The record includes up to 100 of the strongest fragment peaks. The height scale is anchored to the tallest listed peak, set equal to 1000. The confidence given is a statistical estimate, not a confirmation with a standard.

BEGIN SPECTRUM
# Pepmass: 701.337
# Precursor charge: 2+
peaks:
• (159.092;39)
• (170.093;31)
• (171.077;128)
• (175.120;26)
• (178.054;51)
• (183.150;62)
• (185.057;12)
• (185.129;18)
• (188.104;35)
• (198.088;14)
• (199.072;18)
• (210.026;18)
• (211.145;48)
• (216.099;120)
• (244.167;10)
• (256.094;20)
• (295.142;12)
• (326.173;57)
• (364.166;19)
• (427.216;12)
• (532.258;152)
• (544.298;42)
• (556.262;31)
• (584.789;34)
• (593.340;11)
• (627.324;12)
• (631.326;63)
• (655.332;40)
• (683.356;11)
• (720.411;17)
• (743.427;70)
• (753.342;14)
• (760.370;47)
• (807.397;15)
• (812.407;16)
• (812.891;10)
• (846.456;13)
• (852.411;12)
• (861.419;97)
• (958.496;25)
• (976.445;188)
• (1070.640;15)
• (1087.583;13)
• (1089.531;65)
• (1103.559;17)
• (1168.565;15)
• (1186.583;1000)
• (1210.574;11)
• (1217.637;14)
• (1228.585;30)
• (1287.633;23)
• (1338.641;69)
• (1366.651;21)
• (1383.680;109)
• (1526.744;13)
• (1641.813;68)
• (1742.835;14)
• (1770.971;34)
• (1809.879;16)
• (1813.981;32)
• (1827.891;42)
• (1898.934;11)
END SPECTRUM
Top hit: (+57.02)-GTPLDTEVPMER
Estimated confidence: fairly high, 85%
PTMs: carbamidomethylation on the N-terminus
Molecular formula: C58H96N16O22S
Protein match: Pyruvate carboxylase, mitochondrial (PC, P11498)
Neutral mass: 1400.659 Da
Order not fixed by the main ion series: P9-E11
Peak annotations: 175.12 y1 | 183.15 int. PL-CO | 188.10 a2 | 198.09 b2-H2O | 211.15 int. PL | 216.10 b2 | 295.14 b3-H2O | 326.17 int. PLD | 532.26 y4 | 556.26 int. PLDTE | 584.79 y10-H2O²⁺ | 631.33 y5 | 655.33 int. PLDTEV | 753.34 b7-H2O | 760.37 y6 | 852.41 b8-H2O | 861.42 y7 | 976.45 y8 | 1089.53 y9 | 1168.57 y10-H2O | 1186.58 y10 | 1287.63 y11

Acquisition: The sample was sourced from Homo sapiens. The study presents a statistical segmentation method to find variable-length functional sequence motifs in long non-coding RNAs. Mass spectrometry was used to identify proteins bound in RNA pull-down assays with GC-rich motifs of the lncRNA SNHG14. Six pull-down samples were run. Digestion protease: trypsin. The mass spectrometer used for acquisition was Orbitrap Exploris 480. Multiply charged fragments may be listed at their singly charged m/z, since the data were charge-deconvoluted.